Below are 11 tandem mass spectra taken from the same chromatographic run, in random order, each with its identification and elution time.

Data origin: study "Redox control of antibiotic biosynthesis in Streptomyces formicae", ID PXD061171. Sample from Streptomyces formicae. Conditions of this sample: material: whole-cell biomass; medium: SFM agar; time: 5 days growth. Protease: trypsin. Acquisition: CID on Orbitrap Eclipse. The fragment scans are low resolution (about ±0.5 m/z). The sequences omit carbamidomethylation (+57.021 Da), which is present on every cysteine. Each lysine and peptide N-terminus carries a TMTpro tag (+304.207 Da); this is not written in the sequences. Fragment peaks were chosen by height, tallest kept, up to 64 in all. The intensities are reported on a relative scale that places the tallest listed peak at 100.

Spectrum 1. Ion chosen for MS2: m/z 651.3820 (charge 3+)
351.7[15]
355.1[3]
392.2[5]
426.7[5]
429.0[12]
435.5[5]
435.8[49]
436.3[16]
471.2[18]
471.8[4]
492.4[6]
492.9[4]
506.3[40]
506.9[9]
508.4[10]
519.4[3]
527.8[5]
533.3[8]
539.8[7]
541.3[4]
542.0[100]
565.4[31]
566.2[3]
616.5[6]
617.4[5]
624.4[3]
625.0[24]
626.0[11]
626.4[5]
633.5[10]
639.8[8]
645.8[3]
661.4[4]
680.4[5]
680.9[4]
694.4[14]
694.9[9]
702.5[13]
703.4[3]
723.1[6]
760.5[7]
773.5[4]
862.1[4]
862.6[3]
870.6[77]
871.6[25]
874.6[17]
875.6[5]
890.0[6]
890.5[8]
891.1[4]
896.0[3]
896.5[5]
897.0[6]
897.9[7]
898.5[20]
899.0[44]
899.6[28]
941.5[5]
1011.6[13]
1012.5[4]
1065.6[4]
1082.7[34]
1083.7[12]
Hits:
#1 GVSIVNHAPAHGGK	firm, 99%
Fragment annotation:
- 351.7: y4^2
- 435.8: y6^2
- 471.2: y7^2
- 506.3: b7^2
- 508.4: y2
- 539.8: y8^2
- 542.0: b8^2
- 565.4: y3
- 566.2: y3 isotope
- 633.5: a4
- 661.4: b4
- 694.4: b11^2
- 702.5: y4
- 703.4: y4 isotope
- 723.1: b12^2
- 760.5: b5
- 773.5: y5
- 870.6: y6
- 871.6: y6 isotope
- 874.6: b6
- 875.6: b6 isotope
- 941.5: y7
- 1011.6: b7
- 1012.5: b7 isotope
- 1082.7: b8
- 1083.7: b8 isotope
RT: 47.0 min

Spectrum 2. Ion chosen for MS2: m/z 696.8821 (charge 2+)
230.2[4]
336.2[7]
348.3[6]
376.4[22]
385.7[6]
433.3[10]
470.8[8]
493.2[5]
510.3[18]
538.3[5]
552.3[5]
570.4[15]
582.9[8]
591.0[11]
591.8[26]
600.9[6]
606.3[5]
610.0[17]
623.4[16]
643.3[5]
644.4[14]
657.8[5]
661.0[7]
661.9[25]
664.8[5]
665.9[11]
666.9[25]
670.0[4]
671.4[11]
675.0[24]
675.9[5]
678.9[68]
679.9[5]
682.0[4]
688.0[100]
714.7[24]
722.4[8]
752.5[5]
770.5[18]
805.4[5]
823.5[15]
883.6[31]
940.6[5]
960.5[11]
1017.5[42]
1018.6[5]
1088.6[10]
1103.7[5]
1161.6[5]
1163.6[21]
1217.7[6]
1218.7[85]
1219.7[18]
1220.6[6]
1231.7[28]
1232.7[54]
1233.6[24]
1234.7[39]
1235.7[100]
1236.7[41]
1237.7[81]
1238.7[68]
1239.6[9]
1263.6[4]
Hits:
#1 AGHTVIGYDR	firm, 99%
Fragment annotation:
- 348.3: a1
- 376.4: b1
- 433.3: b2
- 470.8: b7^2
- 493.2: y4-NH3
- 510.3: y4
- 552.3: b3-H2O
- 570.4: b3
- 606.3: y5-NH3
- 610.0: b9^2
- 623.4: y5
- 671.4: b4
- 688.0: prec-H2O^2
- 722.4: y6
- 752.5: b5-H2O
- 770.5: b5
- 805.4: y7-H2O
- 823.5: y7
- 883.6: b6
- 940.6: b7
- 960.5: y8
- 1017.5: y9
- 1018.6: y9 isotope
- 1103.7: b8
- 1218.7: b9
- 1219.7: b9 isotope
RT: 45.0 min

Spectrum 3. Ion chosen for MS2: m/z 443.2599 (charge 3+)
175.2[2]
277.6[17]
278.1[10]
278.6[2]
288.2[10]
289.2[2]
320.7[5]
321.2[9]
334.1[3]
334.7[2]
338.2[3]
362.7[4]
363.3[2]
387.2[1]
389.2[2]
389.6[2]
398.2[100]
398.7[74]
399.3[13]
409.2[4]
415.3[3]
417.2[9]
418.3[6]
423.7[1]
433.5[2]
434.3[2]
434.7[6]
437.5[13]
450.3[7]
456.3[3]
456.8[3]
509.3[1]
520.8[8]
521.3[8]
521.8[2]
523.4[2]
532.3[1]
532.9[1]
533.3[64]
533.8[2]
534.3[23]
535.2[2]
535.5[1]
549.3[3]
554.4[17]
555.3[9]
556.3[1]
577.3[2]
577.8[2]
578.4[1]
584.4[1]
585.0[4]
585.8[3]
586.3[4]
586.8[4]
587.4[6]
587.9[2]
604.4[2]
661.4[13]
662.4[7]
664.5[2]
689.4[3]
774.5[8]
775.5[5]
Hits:
#1 LDAGLHELR	firm, 99%
Fragment annotation:
- 277.6: y4^2
- 288.2: y2
- 334.1: y5^2
- 362.7: y6^2
- 398.2: y7^2
- 417.2: y3
- 437.5: prec-H2O^3
- 521.3: b7^2
- 533.3: b2
- 554.4: y4
- 586.3: b3-H2O
- 604.4: b3
- 661.4: b4
- 662.4: b4 isotope
- 774.5: b5
- 775.5: b5 isotope
RT: 60.9 min

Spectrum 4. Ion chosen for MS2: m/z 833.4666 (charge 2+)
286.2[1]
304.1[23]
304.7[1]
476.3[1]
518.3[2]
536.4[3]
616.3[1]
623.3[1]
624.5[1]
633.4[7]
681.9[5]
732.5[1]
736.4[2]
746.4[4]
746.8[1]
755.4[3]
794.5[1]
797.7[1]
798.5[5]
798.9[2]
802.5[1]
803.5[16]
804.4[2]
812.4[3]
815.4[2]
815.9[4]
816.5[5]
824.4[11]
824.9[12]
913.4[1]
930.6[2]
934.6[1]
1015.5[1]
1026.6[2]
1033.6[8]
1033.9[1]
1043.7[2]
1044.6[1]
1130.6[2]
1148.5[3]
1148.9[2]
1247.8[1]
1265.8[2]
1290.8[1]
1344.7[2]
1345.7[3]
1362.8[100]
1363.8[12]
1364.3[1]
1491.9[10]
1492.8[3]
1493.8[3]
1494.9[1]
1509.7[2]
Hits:
#1 GRDVVVLGFDER	firm, 99%
Fragment annotation:
- 304.1: y2
- 616.3: b3-NH3
- 623.3: y5
- 633.4: b3
- 681.9: b10^2
- 732.5: b4
- 736.4: y6
- 746.4: b11^2
- 803.5: a5
- 824.4: prec-H2O^2
- 930.6: b6
- 1033.6: y9
- 1043.7: b7
- 1044.6: b7 isotope
- 1130.6: y10-H2O
- 1148.5: y10
- 1247.8: b9
- 1345.7: b10-NH3
- 1362.8: b10
- 1363.8: b10 isotope
- 1491.9: b11
- 1492.8: b11 isotope
RT: 68.0 min

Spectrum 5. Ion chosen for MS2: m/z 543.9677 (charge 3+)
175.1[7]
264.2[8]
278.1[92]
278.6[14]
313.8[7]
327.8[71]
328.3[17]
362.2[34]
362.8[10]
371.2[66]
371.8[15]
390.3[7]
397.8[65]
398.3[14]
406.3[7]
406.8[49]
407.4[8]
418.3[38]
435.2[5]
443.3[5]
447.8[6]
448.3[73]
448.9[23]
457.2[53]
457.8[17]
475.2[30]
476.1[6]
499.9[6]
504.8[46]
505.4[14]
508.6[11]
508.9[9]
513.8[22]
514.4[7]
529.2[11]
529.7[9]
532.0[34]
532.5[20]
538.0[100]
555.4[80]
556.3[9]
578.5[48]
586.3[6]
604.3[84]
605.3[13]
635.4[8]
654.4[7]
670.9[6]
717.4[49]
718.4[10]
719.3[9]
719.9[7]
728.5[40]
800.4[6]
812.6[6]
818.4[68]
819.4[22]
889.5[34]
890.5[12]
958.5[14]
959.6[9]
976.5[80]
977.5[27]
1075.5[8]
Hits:
#1 IHVSATLENADR	firm, 99%
Fragment annotation:
- 175.1: y1
- 278.1: b2^2
- 327.8: b3^2
- 371.2: b4^2
- 390.3: a1
- 406.8: b5^2
- 418.3: b1
- 448.3: b6-H2O^2
- 457.2: b6^2 or y4-H2O
- 475.2: y4
- 476.1: y4 isotope
- 504.8: b7-H2O^2
- 513.8: b7^2
- 529.2: y10-H2O^2
- 555.4: b2
- 556.3: b2 isotope
- 578.5: b8^2
- 586.3: y5-H2O
- 604.3: y5
- 605.3: y5 isotope
- 635.4: b9^2
- 654.4: b3
- 670.9: b10^2
- 717.4: y6
- 718.4: y6 isotope
- 728.5: b11^2
- 800.4: y7-H2O
- 812.6: b5
- 818.4: y7
- 819.4: y7 isotope
- 889.5: y8
- 890.5: y8 isotope
- 976.5: y9
- 977.5: y9 isotope
- 1075.5: y10
RT: 55.9 min

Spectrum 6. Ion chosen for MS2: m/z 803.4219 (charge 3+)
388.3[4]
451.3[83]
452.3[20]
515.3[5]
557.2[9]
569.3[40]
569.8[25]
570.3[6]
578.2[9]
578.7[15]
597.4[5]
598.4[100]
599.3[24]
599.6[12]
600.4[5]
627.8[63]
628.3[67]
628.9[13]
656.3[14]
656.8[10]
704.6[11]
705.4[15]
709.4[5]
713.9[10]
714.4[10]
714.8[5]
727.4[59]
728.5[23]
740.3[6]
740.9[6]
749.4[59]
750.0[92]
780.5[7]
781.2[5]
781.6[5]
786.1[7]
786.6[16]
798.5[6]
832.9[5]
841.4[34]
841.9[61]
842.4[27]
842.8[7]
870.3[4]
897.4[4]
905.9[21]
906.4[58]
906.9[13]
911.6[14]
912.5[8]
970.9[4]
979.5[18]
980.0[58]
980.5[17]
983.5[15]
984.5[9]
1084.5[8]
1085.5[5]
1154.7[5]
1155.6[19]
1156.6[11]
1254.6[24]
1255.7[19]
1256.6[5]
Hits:
#1 M(+15.99)SDDTLTAVGDAIAEFK	firm, 99%
Fragment annotation:
- 451.3: y1
- 578.7: b8^2
- 598.4: y2
- 599.3: y2 isotope
- 627.8: b9^2 or y9^2
- 656.3: b10^2
- 709.4: y3-H2O
- 727.4: y3
- 728.5: y3 isotope
- 749.4: b12^2
- 780.5: y4-H2O
- 798.5: y4
- 841.9: b14^2
- 870.3: b5
- 906.4: b15^2
- 911.6: y5
- 912.5: y5 isotope
- 979.5: b16^2 or y16^2
- 983.5: b6
- 984.5: b6 isotope
- 1084.5: b7
- 1085.5: b7 isotope
- 1154.7: y8
- 1155.6: b8
- 1156.6: b8 isotope
- 1254.6: b9
- 1255.7: b9 isotope
RT: 98.0 min

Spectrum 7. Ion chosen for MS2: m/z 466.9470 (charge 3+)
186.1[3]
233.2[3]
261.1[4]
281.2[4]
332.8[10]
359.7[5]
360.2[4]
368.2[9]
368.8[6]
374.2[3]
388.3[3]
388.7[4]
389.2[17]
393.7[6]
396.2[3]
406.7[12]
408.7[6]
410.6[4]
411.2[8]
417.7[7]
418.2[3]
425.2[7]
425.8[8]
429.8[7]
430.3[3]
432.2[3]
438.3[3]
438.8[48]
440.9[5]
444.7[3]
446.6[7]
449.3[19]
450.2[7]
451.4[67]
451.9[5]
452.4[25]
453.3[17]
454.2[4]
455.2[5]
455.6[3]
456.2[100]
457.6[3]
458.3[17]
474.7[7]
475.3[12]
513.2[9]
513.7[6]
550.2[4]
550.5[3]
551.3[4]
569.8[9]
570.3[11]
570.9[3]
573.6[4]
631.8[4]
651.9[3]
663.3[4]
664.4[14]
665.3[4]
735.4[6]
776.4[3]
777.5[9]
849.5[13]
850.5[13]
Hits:
#1 LMDGGAVK	firm, 98%
Fragment annotation:
- 332.8: b3^2
- 368.2: y5^2
- 418.2: b1
- 451.4: y1
- 550.5: y2
- 664.4: b3
- 665.3: b3 isotope
- 735.4: y5
- 849.5: b6
- 850.5: y6
RT: 68.6 min

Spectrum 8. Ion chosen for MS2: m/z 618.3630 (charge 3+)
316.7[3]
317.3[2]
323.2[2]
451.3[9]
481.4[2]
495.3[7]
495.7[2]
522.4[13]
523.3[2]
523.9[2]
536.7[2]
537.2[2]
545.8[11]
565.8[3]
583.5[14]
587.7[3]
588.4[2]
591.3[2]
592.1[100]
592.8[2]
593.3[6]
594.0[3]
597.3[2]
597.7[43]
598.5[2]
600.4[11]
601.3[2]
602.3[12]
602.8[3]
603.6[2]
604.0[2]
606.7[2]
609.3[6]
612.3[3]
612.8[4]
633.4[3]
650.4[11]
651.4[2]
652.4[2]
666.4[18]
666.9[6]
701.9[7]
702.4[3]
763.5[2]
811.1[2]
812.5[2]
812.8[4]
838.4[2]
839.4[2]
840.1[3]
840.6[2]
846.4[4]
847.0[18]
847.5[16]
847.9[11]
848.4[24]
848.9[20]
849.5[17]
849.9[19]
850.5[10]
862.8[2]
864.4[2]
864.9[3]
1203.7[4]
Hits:
#1 AREAQETIQAK	firm, 99%
Fragment annotation:
- 451.3: y1
- 495.3: b6^2
- 522.4: y2
- 523.3: y2 isotope
- 545.8: b7^2
- 602.3: b8^2
- 650.4: y3
- 651.4: y3 isotope
- 666.4: b9^2
- 701.9: b10^2
- 847.5: y5-NH3
- 864.4: y5
- 1203.7: b8
RT: 47.1 min

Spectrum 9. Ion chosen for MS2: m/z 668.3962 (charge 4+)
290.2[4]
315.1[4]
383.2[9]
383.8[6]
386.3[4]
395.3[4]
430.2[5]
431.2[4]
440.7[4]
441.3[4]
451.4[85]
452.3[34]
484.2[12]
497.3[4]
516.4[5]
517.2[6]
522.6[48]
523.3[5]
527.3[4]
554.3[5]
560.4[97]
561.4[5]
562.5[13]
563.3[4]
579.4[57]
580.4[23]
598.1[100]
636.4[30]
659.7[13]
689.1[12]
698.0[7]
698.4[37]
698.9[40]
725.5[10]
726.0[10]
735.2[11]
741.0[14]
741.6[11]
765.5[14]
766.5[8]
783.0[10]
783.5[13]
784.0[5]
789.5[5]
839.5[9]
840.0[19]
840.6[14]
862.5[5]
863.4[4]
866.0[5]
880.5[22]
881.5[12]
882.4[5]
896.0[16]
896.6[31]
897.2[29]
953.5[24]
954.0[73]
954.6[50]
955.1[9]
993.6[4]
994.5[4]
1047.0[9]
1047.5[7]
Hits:
#1 ALATQLDKDLLDWQK	firm, 99%
Fragment annotation:
- 290.2: y2^2
- 383.2: y3^2
- 440.7: y4^2
- 451.4: y1
- 452.3: y1 isotope
- 497.3: y5^2
- 560.4: b3
- 562.5: y2-NH3
- 563.3: y2-NH3 isotope
- 579.4: y2
- 580.4: y2 isotope
- 725.5: b8^2
- 765.5: y3
- 766.5: y3 isotope
- 783.0: b9^2
- 789.5: b5
- 839.5: b10^2
- 862.5: y4-H2O
- 880.5: y4
- 881.5: y4 isotope
- 896.0: b11^2
- 954.0: b12^2
- 993.6: y5
- 1047.0: b13^2 or y12-H2O^2
RT: 95.0 min

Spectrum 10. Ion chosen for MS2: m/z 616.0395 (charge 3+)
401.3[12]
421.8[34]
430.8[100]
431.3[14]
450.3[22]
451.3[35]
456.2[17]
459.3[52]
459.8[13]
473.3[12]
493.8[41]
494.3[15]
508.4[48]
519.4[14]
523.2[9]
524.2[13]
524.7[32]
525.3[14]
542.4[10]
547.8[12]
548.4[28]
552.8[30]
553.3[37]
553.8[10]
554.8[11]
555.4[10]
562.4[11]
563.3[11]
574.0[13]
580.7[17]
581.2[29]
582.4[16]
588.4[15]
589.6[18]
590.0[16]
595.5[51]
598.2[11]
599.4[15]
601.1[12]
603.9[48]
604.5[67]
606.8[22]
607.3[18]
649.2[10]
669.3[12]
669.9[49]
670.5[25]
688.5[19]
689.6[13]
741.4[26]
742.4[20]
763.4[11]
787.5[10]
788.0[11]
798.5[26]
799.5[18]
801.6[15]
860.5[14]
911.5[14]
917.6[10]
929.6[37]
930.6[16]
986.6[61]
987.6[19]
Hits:
#1 GQVVLQGPPGTGK	firm, 99%
Fragment annotation:
- 430.8: y6^2
- 451.3: y1
- 459.3: y7^2
- 473.3: b2-NH3
- 493.8: b7^2
- 508.4: y2
- 523.2: y8^2
- 542.4: b8^2
- 669.9: b11^2
- 688.5: b4
- 763.4: y5
- 801.6: b5
- 860.5: y6
- 911.5: b6-H2O
- 917.6: y7
- 929.6: b6
- 930.6: b6 isotope
- 986.6: b7
- 987.6: b7 isotope
RT: 62.0 min

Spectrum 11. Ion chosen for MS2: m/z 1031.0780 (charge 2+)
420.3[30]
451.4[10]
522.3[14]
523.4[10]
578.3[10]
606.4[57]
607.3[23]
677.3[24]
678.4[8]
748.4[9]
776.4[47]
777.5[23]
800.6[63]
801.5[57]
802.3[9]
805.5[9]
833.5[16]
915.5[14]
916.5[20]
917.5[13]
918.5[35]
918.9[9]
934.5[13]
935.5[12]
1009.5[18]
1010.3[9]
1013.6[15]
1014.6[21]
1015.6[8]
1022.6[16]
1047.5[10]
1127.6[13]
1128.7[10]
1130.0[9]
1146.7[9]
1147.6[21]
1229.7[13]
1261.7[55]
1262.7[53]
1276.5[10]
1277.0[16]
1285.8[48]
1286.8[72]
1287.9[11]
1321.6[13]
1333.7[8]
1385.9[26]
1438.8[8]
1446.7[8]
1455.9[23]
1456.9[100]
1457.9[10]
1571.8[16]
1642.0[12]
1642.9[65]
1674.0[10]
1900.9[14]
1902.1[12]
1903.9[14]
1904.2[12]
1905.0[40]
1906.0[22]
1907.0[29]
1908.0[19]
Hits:
#1 DADAVGTLVDALGAVITR	firm, 99%
Fragment annotation:
- 420.3: b1
- 578.3: a3
- 606.4: b3
- 607.3: b3 isotope
- 677.3: b4
- 678.4: b4 isotope
- 748.4: a5
- 776.4: b5
- 777.5: b5 isotope
- 800.6: y8
- 805.5: a6
- 833.5: b6
- 915.5: y9
- 916.5: b7-H2O
- 917.5: b7-H2O isotope
- 934.5: b7
- 1014.6: y10
- 1015.6: y10 isotope
- 1047.5: b8
- 1127.6: y11
- 1146.7: b9
- 1261.7: b10
- 1262.7: b10 isotope
- 1285.8: y13
- 1438.8: y15-NH3
- 1455.9: y15
- 1642.0: y17
RT: 111.1 min